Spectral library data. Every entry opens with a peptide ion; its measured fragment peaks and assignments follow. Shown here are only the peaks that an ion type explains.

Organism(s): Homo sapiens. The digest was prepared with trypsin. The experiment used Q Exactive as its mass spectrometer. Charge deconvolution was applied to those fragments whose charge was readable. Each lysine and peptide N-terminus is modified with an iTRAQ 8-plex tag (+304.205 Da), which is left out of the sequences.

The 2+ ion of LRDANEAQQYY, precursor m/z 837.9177
1493.76: 177 = b10
1476.73: 44 = b10-NH3
1330.70: 958 = b9
1313.67: 178 = b9-NH3
1302.71: 245 = a9
1202.64: 999 = b8
1184.62: 91 = b8-H2O
1174.65: 311 = a8
1074.58: 463 = b7
1057.56: 27 = b7-NH3
1046.59: 68 = a7
1003.55: 377 = b6
986.51: 25 = b6-NH3
975.55: 83 = a6
874.51: 47 = b5
689.43: 81 = b3
672.40: 22 = b3-NH3
455.19: 91 = y3-H2O
437.76: 29 = b5(2+)
418.29: 73 = b1
345.14: 111 = y2
328.16: 24 = int(AQQ)
305.21: 75 = tag ion
292.13: 50 = int(QY)
264.13: 44 = int(QY-CO)
257.12: 34 = int(QQ)
182.08: 111 = y1
136.08: 304 = imm(Y)
101.07: 129 = imm(Q)
Confidence: 99%